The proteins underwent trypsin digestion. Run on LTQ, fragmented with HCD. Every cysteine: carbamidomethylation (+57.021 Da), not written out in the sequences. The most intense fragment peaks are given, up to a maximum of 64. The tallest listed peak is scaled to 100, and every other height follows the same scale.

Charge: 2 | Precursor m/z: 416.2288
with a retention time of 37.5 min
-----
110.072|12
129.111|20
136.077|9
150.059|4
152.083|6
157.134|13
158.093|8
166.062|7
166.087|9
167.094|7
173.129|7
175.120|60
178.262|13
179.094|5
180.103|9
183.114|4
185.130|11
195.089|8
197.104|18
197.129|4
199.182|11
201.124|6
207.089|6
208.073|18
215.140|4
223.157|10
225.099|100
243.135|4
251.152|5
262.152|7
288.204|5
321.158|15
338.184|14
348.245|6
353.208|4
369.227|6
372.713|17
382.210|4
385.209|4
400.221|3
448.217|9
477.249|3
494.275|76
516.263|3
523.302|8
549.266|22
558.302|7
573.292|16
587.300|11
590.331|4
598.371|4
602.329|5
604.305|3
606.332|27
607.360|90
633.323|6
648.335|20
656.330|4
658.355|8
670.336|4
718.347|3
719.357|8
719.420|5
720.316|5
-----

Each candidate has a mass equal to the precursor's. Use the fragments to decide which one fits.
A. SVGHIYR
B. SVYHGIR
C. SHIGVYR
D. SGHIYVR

Best fit: C
Matching the b and y ions to the spectrum gives 4 for A, 3 for B, 6 for C and 2 for D.

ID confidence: secure, 98%
Peaks accounted for:
m/z 175.12: y1
m/z 607.36: y5
m/z 372.71: y6^2+
m/z 225.10: b2
m/z 338.18: b3
m/z 494.28: b5
m/z 158.09: y1-NH3
m/z 321.16: y2-NH3
m/z 477.25: y4-NH3
m/z 590.33: y5-NH3
m/z 207.09: b2-H2O
m/z 197.10: a2
m/z 223.16: int HI-CO
m/z 251.15: int HI
m/z 110.07: immonium H
m/z 136.08: immonium Y